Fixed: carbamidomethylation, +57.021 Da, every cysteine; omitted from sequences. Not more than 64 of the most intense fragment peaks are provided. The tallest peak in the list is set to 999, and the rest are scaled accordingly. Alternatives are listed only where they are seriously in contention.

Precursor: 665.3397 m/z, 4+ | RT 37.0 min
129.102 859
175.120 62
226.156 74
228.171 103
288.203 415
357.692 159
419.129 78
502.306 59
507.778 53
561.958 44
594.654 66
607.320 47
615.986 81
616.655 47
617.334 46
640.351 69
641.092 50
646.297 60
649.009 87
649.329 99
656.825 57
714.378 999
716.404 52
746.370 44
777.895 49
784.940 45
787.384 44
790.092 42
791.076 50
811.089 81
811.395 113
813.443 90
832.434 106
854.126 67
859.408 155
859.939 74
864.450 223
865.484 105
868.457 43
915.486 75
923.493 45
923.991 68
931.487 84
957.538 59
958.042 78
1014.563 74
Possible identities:
- VKGDMDVSVPKVEGEM[+15.9949]KVPDVDIR [90%]
Elemental formula: C113H192N30O39S2
Calculated monoisotopic mass: 2657.3404 Da
Bond coverage: 10 of 23
Protein match: Neuroblast differentiation-associated protein AHNAK (AHNAK, Q09666)
Interpreted peaks:
| m/z | ion |
|---|---|
| 175.120 | y1 |
| 288.203 | y2 |
| 502.306 | y4 |
| 617.334 | y5 |
| 714.378 | y6 |
| 357.692 | y6^2 |
| 813.443 | y7 |
| 864.450 | y15^2 |
| 228.171 | b2 |
| 646.297 | b6 |
| 859.408 | b16^2 |
| 615.986 | b17^3 |
| 649.009 | b18^3 |
| 226.156 | int. PK |

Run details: Sampled organism(s): Homo sapiens. The protease here was trypsin. Which fragmentation method? HCD.